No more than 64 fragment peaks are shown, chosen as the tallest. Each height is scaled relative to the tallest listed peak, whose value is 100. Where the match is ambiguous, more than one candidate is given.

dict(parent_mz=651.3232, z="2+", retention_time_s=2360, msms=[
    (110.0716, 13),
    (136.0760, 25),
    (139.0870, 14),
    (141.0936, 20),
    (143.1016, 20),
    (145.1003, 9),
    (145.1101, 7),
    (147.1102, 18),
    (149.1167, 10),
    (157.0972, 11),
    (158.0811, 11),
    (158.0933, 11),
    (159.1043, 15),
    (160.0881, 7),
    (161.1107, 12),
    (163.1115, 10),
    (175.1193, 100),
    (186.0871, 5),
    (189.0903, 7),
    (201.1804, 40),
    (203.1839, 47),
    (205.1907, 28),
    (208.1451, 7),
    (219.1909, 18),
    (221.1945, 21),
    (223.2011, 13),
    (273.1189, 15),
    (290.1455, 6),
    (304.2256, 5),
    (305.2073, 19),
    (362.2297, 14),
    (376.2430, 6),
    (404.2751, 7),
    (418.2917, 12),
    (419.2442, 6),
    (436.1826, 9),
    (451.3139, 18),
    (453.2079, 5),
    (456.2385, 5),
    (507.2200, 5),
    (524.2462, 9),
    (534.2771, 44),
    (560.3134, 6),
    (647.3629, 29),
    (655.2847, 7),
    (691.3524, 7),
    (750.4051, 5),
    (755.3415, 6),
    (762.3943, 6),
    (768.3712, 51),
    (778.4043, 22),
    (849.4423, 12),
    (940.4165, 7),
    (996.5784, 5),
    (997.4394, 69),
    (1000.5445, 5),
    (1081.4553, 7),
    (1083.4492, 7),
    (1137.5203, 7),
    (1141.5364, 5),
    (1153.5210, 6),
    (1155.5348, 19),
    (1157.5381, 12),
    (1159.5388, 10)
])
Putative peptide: [iTRAQ8plex]-GGDLMAYDR
Match confidence: 0.99
Runners-up: none in contention
Chemical formula: C48[13C]7H88N15[15N]O18S
Theoretical neutral mass: 1300.6388 Da
Error: -5.4 ppm
Matched intensity: 38%
Bonds covered: 7 of 8
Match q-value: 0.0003
Measured neutral mass: 1300.632 Da
Order not fixed by the main ion series: G2-D3
What each peak is:
175.1193 → y1
290.1455 → y2
453.2079 → y3
524.2462 → y4
655.2847 → y5
768.3712 → y6
940.4165 → y8
362.2297 → b1
534.2771 → b3
647.3629 → b4
778.4043 → b5
849.4423 → b6
158.0933 → y1-NH3
273.1189 → y2-NH3
436.1826 → y3-NH3
507.2200 → y4-NH3
750.4051 → a5
136.0760 → immonium Y

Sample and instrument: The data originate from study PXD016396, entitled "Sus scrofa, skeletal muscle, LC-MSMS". The origin of the sample is Sus scrofa domesticus. Recorded for this sample: run type: fraction series; strain: Duroc x Landrace x Large White crossbred; material: longissimus dorsi skeletal muscle; multiplexed diets: control (1.31% lysine), lysine deficiency (0.83% lysine), lysine rescue, pooled reference; fraction: 8. The sample was digested using trypsin. MS2 spectra: HCD, acquired on Orbitrap Fusion.